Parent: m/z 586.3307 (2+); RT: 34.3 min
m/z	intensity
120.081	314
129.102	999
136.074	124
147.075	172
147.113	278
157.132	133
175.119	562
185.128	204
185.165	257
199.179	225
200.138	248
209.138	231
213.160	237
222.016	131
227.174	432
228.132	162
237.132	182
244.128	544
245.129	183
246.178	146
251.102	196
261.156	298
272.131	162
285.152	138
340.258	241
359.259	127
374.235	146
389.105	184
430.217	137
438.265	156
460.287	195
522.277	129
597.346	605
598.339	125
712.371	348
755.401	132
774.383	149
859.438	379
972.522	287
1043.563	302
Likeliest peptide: KALFDHLTAR - 0.99
Mods: none
Chemical formula: C53H86N16O14
Monoisotopic mass: 1170.6509 Da
Mass error: -3.5 ppm
Intensity explained: 34%
Cleavages seen: 7 of 9
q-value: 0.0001
From protein: Lysophospholipase D GDPD1 (Gdpd1, Q9CRY7)
Residues: 262-271
Organism: Mus musculus
Fragment assignments: 175.12 y1, 597.35 y5, 859.44 y7, 430.22 y7++, 972.52 y8, 1043.56 y9, 522.28 y9++, 200.14 b2, 460.29 b4, 712.37 b6, 120.08 Imm-F

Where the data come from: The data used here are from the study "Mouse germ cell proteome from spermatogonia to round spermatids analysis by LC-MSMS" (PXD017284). Sample from Mus musculus. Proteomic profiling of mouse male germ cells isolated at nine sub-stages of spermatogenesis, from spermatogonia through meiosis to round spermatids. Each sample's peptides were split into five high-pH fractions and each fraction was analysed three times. Sample conditions: material: male germ cells; fraction: fraction 5. Peptides were generated by digestion with trypsin. The measurements used Q Exactive HF as the mass spectrometer and HCD for fragmentation.